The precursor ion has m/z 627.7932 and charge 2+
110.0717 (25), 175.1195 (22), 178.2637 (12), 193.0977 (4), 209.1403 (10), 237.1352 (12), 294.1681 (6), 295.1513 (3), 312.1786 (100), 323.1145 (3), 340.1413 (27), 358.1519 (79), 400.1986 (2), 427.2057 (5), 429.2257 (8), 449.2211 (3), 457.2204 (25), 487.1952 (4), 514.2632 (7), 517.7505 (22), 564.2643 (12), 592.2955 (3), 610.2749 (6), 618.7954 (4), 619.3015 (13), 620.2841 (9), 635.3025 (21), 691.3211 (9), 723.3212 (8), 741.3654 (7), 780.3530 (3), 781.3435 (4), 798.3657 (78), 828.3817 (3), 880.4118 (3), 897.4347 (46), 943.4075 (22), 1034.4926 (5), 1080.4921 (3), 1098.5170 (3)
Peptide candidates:
1) GYHVYAHDHR [99%]
Formula: C56H75N19O15; Calculated mass: 1253.5690 Da; Precursor mass error: +2.3 ppm; Share of listed intensity explained: 89%; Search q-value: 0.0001; Protein: Lysophospholipase protein (RHE_CH02875, Q2K693); Protein positions: 54-63
Labelled peaks:
- imm H, 110.0717
- y1, 175.1195
- a2, 193.0977
- HV-CO internal, 209.1403
- HV internal, 237.1352
- y2-H2O, 294.1681
- y2-NH3, 295.1513
- y2, 312.1786
- b3-H2O, 340.1413
- b3, 358.1519
- YHV internal, 400.1986
- y3, 427.2057
- a4, 429.2257
- y7^2, 449.2211
- b4, 457.2204
- YAHD internal, 487.1952
- y8^2, 517.7505
- y4, 564.2643
- b5, 620.2841
- y5, 635.3025
- b6, 691.3211
- y6-H2O, 780.3530
- y6-NH3, 781.3435
- y6, 798.3657
- b7, 828.3817
- y7-NH3, 880.4118
- y7, 897.4347
- b8, 943.4075
- y8, 1034.4926

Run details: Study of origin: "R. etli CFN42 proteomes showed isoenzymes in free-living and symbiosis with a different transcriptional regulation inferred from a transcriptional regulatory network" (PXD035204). Species sampled: Rhizobium etli CFN 42. Enzyme: trypsin. Which instrument and fragmentation? LTQ and HCD.